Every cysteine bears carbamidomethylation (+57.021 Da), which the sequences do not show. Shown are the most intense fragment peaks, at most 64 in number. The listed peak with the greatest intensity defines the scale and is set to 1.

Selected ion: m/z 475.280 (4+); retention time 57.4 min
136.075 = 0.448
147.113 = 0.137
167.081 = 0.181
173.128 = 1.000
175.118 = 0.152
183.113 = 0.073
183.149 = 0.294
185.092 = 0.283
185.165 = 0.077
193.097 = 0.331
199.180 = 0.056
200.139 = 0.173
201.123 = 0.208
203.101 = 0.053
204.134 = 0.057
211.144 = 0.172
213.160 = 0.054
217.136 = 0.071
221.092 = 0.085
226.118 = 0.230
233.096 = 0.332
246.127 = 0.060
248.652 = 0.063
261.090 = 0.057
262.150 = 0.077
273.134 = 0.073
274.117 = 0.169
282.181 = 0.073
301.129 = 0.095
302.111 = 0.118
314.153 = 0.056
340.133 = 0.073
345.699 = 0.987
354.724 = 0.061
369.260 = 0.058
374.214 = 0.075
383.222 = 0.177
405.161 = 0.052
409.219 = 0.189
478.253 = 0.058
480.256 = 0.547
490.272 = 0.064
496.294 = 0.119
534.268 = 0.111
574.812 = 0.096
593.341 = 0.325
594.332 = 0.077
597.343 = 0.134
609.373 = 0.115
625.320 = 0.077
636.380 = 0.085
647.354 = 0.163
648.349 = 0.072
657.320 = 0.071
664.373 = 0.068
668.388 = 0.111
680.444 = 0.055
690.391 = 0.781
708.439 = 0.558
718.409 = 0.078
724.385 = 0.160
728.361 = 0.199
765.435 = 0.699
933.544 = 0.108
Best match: SIVIRPLEPQPATHLAR (prob. 90%)
Calculated monoisotopic mass: 1897.0898 Da | Explained intensity: 25% | Cleavages seen: 6 of 16 | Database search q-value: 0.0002
Interpreted peaks:
* 175.118 = y1
* 496.294 = y4
* 248.652 = y4++
* 597.343 = y5
* 668.388 = y6
* 765.435 = y7
* 383.222 = y7++
* 201.123 = b2
* 374.214 = y7-H2O++
* 183.113 = b2-H2O
* 282.181 = b3-H2O
* 173.128 = a2
* 369.260 = VIR internal

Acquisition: The digestion used trypsin. Setup: Q Exactive HF-X, HCD.